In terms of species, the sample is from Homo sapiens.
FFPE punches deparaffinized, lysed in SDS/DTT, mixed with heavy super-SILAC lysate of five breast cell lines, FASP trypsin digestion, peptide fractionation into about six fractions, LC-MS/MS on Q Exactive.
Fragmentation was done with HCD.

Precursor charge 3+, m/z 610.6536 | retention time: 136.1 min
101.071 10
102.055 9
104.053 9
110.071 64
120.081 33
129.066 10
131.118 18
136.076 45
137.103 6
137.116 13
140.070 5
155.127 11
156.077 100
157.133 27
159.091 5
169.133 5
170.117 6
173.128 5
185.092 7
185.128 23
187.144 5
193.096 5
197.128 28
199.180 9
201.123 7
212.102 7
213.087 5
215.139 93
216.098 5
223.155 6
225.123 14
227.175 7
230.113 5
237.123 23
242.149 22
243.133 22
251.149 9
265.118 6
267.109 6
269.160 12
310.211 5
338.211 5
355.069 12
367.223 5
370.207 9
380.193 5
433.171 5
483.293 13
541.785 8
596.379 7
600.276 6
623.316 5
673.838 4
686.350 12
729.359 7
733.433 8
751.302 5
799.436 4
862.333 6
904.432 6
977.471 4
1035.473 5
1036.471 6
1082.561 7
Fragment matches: y1 +H at 156.077; y2 +L at 269.160; y3 +T at 370.207; y4 +L at 483.293; y4 2+ at 242.149; y5 +I at 596.379; y6 +H at 733.433; y6 2+ at 367.223; y9 +GYE at 1082.561; y9 2+ at 541.785; y10 2+ +Y at 623.316; y11 2+ +T at 673.838; b2 +EI at 243.133; y2-H2O at 251.149; y12-NH3 2+ at 729.359; b2-H2O at 225.123; b3-H2O at 338.211; a1 at 102.055; a2 at 215.139; internal IL-CO at 199.180; internal QT-H2O at 212.102; internal IL at 227.175; internal QT at 230.113; internal TY-CO at 237.123; internal TY at 265.118; internal EH at 267.109; internal EHI at 380.193; immonium Q at 101.071; immonium H at 110.071; immonium Y at 136.076
Rank 1: EILQTYGYEHILTLH, firm, 99%
Modified residues: none
Precursor error: +1.6 ppm